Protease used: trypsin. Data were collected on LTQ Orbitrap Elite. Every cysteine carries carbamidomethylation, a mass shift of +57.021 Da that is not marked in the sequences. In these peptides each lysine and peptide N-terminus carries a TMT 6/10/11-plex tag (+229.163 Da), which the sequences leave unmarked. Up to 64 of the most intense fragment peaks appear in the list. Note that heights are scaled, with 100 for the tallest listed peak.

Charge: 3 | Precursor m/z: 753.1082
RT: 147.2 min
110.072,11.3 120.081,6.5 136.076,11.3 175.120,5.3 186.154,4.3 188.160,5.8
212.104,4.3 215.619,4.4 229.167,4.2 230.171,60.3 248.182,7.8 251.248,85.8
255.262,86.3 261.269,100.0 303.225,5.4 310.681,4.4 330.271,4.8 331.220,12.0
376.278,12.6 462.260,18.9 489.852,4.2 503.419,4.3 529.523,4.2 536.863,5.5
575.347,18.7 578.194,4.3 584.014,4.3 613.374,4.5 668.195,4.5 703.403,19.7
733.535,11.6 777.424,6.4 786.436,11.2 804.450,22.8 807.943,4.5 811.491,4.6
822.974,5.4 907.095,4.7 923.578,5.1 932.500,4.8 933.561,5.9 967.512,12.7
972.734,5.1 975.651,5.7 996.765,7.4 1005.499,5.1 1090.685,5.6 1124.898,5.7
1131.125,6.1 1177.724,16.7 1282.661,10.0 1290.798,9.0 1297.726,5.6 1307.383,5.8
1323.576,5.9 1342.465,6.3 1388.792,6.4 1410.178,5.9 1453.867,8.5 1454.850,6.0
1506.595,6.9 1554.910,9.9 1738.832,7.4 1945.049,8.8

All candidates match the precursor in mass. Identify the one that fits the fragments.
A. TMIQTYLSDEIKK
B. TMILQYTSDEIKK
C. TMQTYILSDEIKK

It is A, TMIQTYLSDEIKK. Looking at matched b and y ions, we get 15 for A, 9 for B and 10 for C.

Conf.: near certain
Marked peaks: 376.278 y(1), 733.535 y(2), 975.651 y(4), 1090.685 y(5), 1177.724 y(6), 1290.798 y(7), 1453.867 y(8), 1554.910 y(9), 331.220 b(1), 462.260 b(2), 575.347 b(3), 703.403 b(4), 804.450 b(5), 967.512 b(6), 1282.661 b(9), 786.436 b(5)-H2O, 303.225 a(1), 136.076 Imm-Y, 230.171 whole tag